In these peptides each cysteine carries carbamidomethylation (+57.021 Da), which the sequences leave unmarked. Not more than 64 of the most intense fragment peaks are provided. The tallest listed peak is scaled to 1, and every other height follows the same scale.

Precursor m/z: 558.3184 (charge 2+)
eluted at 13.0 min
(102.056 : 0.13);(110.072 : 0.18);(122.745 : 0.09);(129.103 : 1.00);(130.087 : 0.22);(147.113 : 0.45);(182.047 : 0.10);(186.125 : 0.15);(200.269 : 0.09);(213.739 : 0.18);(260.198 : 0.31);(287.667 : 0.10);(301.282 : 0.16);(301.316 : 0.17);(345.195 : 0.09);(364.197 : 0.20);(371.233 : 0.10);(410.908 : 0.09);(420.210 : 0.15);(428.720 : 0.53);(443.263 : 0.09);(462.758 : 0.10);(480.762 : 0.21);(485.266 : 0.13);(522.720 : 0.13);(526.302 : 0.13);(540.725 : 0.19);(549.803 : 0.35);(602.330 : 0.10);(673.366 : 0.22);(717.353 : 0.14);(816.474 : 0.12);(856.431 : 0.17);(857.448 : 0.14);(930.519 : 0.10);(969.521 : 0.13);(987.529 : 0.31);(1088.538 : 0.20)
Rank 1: KGSAVFHEIK (99%)
Modifications: none
Error: +7.8 ppm
Intensity explained: 68%
Taxon: Homo sapiens
Neutral mass: 1114.622 Da
Explained peaks: {"E immonium": 102.056, "H immonium": 110.072, "y(1)-H2O": 129.103, "y(1)-NH3": 130.087, "y(1)": 147.113, "b(2)": 186.125, "y(2)": 260.198, "b(7)^2": 364.197, "y(3)-H2O": 371.233, "b(8)-NH3^2": 420.210, "b(8)^2": 428.720, "b(5)": 443.263, "b(9)^2": 485.266, "y(4)": 526.302, "prec-NH3^2": 549.803, "y(5)": 673.366, "b(8)": 856.431, "y(8)": 930.519, "b(9)": 969.521, "y(9)": 987.529}

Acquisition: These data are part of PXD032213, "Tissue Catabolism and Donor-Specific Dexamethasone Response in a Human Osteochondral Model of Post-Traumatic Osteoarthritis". Origin (species): Homo sapiens. Sample details: material: articular cartilage; clinical group: normal (Collins grade 0-1); treatment: no treatment; time: 21 days culture; medium: low-glucose phenol red-free DMEM. The protein sample was treated with trypsin for digestion. The measurements used Q Exactive HF-X as the mass spectrometer and HCD for fragmentation.